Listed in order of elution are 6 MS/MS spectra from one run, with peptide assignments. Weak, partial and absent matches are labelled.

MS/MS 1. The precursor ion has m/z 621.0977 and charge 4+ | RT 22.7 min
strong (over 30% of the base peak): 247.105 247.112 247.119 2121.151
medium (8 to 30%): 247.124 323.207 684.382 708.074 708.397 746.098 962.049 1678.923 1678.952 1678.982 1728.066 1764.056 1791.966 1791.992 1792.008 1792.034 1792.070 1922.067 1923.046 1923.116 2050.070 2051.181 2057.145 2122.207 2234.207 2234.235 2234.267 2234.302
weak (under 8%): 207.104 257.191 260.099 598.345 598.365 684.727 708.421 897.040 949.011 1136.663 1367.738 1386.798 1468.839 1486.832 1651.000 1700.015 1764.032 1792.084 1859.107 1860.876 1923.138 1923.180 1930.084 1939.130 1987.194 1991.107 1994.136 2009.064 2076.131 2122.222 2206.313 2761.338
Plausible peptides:
- KPPKPVSKM(+15.99)RMATPLLMQALPM (weak, 50%)
- KPPKPVSKMRM(+15.99)ATPLLMQALPM (weak, 40%)
Protein: HLA class II histocompatibility antigen gamma chain (CD74, P04233)
Assigned peaks for the leading candidate: 247.112 (y2), 1678.952 (b15), 2051.181 (b18), 1792.034 (b16), 708.397 (b19^3+ M+1), 684.382 (b12^2+), 1923.046 (b17), 962.049 (b17^2+), 708.074 (b19^3+), 2122.207 (b19), 323.207 (b3), 1764.032 (a16), 1468.839 (b13), 1367.738 (b12)

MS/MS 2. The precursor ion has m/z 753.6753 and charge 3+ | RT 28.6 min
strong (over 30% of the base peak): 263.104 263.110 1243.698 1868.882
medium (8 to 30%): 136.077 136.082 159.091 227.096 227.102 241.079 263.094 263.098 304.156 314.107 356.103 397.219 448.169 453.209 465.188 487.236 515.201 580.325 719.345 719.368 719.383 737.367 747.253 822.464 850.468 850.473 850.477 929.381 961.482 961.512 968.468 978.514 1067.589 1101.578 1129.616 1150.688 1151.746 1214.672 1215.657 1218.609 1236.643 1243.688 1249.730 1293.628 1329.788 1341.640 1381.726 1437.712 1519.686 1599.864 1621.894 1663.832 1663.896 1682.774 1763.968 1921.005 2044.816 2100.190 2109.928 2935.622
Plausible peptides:
- EPRAPWIEQEGPEYWDQE (strong, 90%)
Mods: none | Intensity explained: 25% | Protein: HLA class I histocompatibility antigen, A alpha chain (HLA-A, P04439)
Assigned peaks: 1868.882 (b15), 1682.774 (b14), 1218.609 (b10-H2O), 227.102 (b2), 737.367 (b6), 159.091 (Imm-W), 1236.643 (b10), 397.219 (int PWI), 961.482 (b8-H2O), 822.464 (a7), 850.468 (b7), 719.368 (b6-H2O), 1293.628 (b11), 1519.686 (b13), 136.077 (Imm-Y)

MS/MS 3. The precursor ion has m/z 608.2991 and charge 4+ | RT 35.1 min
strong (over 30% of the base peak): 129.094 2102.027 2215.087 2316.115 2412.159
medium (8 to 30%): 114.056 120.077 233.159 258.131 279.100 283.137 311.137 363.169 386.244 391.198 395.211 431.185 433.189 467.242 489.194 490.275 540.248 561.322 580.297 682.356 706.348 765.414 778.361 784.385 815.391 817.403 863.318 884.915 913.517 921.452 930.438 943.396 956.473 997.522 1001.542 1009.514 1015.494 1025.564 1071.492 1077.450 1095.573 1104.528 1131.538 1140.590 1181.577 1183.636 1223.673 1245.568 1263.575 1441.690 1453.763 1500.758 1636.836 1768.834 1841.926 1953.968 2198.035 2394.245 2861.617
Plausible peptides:
- (+42.01)-ATNFLAHEKIWFDKFKYDD (very strong, 99%)
Mods: acetylation on the N-terminus | Intensity explained: 28% | Protein: Elongation factor 1-delta (EEF1D, P29692)
Assigned peaks: 2102.027 (y16), 921.452 (y14^2+), 1263.575 (y9), 930.438 (y7), 114.056 (b1), 817.403 (y12^2+), 2198.035 (y17-H2O), 363.169 (int TNF), 1077.450 (y8), 815.391 (y6), 1841.926 (y14), 540.248 (y4), 1500.758 (b12), 395.211 (int HEK), 391.198 (int FDK), 1140.590 (b18-NH3^2+), 311.137 (b3-H2O), 1245.568 (y9-H2O), 1001.542 (b16-NH3^2+)

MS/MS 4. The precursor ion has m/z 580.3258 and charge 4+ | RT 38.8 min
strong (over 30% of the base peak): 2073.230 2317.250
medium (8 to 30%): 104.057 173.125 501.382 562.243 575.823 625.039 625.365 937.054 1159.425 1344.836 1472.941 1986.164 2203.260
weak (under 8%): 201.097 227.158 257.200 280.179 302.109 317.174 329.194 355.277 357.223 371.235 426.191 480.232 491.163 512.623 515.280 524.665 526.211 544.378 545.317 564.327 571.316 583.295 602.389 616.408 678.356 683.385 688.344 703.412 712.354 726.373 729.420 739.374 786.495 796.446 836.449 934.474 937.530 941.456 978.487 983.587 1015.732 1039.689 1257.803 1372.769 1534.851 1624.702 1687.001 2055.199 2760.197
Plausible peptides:
- GGMSIWDVKSLESALKDLKIK (very strong, 99%)
Mods: none | Intensity explained: 39% | Protein: Actin-related protein 2/3 complex subunit 1B (ARPC1B, O15143)
Assigned peaks: 2073.230 (y18), 1344.836 (y12), 625.039 (y16^3+), 1986.164 (y17), 625.365 (y16^3+ M+1), 104.057 (Imm-M), 937.054 (y16^2+), 1472.941 (y13), 575.823 (precursor-H2O^4+), 501.382 (y4), 2055.199 (y18-H2O), 1687.001 (y15), 616.408 (y5), 524.665 (y14^3+), 357.223 (int LKD), 355.277 (int LKI), 1257.803 (y11), 786.495 (y14^2+), 564.327 (y10-NH3^2+)

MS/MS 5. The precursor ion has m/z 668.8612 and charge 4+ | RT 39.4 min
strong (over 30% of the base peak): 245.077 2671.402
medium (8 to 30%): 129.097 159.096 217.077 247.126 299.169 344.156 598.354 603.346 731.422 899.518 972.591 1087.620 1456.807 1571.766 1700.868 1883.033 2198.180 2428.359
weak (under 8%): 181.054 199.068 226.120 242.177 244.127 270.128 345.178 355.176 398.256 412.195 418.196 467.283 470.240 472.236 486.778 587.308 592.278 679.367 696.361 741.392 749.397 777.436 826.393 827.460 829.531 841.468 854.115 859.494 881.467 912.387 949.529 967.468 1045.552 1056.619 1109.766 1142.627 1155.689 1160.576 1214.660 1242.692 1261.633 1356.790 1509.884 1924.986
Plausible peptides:
- DEVAQLKKSADTLWDIQKDLKDL (strong, 90%)
Mods: none | Intensity explained: 32% | Protein: L-lactate dehydrogenase B chain (LDHB, P07195)
Assigned peaks: 245.077 (b2), 2428.359 (y21), 731.422 (y6), 1087.620 (y9), 299.169 (int VAQ), 1700.868 (b15), 247.126 (y2), 972.591 (y8), 217.077 (a2), 344.156 (b3), 603.346 (y5), 1214.660 (y21^2+), 1056.619 (y18-H2O^2+), 859.494 (y7), 841.468 (y7-H2O), 486.778 (y8^2+), 1924.986 (b17-NH3), 472.236 (int DLKD)

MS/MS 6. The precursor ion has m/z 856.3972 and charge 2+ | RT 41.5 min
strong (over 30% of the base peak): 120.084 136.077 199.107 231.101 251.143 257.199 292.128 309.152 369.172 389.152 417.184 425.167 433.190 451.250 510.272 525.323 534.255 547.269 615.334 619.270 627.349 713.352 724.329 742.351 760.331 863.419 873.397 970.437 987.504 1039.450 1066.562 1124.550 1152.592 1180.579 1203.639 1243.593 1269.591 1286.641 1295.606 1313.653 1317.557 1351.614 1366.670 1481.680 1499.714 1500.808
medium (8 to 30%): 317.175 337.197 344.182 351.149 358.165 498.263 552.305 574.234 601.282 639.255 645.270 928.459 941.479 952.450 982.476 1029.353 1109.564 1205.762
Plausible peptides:
- DPPDYWTIHGLWPD (strong, 90%)
Mods: none | Intensity explained: 26% | Protein: Ribonuclease T2 (RNASET2, O00584)
Assigned peaks: 231.101 (y2), 136.077 (Imm-Y), 1481.680 (b12), 970.437 (b8-H2O), 1269.591 (y10-H2O), 1295.606 (b11), 1499.714 (y12), 1124.550 (y9), 425.167 (b4), 417.184 (y3), 724.329 (y6), 760.331 (int PPDYWT), 292.128 (b3-H2O)

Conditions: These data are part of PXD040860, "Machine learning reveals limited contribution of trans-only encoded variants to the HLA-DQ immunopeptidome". The sample was prepared from Homo sapiens. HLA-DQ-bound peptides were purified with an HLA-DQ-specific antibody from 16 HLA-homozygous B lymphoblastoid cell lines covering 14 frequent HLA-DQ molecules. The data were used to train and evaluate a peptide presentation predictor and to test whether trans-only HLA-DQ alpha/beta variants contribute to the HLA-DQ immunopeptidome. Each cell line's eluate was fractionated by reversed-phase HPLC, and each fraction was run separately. Experimental condition: run type: fraction series; strain: IHW09023; material: HLA-homozygous B lymphoblastoid cells; medium: RPMI with 15% fetal bovine serum and sodium pyruvate; extract: HLA-DQ-bound peptides (SPVL3 antibody affinity eluate); fraction: RP-HPLC fraction 26. The peptides under study were measured in the absence of a protease digestion step. Mass spectrometer: TripleTOF 5600.